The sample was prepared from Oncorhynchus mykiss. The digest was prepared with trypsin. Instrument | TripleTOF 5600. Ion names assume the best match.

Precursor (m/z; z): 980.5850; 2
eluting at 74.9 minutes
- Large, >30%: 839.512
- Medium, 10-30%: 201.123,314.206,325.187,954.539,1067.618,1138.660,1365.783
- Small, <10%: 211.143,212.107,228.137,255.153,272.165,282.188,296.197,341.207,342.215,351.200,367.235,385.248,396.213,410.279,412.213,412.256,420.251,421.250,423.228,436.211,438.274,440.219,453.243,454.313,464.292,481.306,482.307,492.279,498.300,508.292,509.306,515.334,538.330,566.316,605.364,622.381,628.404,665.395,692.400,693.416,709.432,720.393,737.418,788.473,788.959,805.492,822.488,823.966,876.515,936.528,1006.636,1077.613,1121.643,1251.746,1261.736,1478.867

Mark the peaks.
515.33  y4
628.40  y5 +I
839.51  y7 +PN
954.54  y8 +D
1067.62  y9 +I
1138.66  y10 +A
1251.75  y11 +L
1365.78  y12 +N
1478.87  y13 +L
788.47  y14^2 +P
201.12  b2 +SL
314.21  b3 +L
385.25  b4 +A
709.43  b7 +PLN
1006.64  b10 +LAI
1121.64  b11 +D
498.30  y4-17
822.49  y7-17
936.53  y8-18
296.20  b3-18
367.24  b4-18
464.29  b5-18
692.40  b7-17
805.49  b8-17
876.52  b9-17
211.14  PL internal
325.19  PLN internal
412.26  LNLA internal
438.27  PLNL internal
440.22  IDPN internal
509.31  PLNLA internal
665.40  PNIQIV internal

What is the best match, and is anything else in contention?
1. SLLAPLNLAIDPNIQIVR (confidence 0.99)

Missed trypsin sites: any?
No site was missed.

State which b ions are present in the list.
b2, b3, b4, b7, b10 and b11.

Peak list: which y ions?
y4, y5, y7, y8, y9, y10, y11, y12, y13 and y14.